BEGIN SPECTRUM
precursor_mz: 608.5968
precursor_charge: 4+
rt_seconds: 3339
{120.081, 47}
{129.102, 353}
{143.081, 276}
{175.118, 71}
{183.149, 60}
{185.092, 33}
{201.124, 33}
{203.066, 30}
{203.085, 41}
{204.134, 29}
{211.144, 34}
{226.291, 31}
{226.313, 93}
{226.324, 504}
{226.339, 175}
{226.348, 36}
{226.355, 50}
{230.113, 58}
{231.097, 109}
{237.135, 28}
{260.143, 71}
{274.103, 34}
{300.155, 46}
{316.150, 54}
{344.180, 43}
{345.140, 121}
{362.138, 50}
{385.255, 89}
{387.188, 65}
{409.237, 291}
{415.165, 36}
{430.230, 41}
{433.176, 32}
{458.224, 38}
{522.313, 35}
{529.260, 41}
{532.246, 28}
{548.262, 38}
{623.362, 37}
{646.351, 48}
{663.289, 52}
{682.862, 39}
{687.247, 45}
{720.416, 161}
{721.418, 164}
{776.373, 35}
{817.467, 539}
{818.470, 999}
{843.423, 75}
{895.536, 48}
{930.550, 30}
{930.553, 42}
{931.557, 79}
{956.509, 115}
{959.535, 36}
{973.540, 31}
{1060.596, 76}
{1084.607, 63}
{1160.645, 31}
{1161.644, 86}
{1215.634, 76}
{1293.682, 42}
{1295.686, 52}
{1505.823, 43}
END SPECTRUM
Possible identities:
1) MGLKGPLKTPIAAGHPSM(ox)NLLLR | tentative
Observed mass: 2430.358 Da
Marked peaks: 175.12 is y1, 959.54 is y8, 1295.69 is y12, 1505.82 is y14, 895.54 is y8-CH4SO
Likely co-fragmented peptide: AASDIAMTELPPTHPIR (3+, m/z 607.32): 143.08 is b2, 230.11 is b3, 345.14 is b4, 385.26 is y3, 458.22 is b5, 522.31 is y4, 529.26 is b6, 623.36 is y5, 720.42 is y6, 817.47 is y7, 930.55 is y8, 1160.65 is y10

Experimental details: Source organism: Rattus norvegicus. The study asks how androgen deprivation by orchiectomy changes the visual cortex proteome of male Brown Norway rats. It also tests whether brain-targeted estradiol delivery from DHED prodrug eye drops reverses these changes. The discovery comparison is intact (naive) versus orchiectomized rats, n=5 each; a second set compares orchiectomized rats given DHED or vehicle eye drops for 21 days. Recorded for this sample: strain: Brown Norway; material: visual cortex; treatment: orchiectomy. Digestion protease: trypsin. MS used: Orbitrap Exploris 480.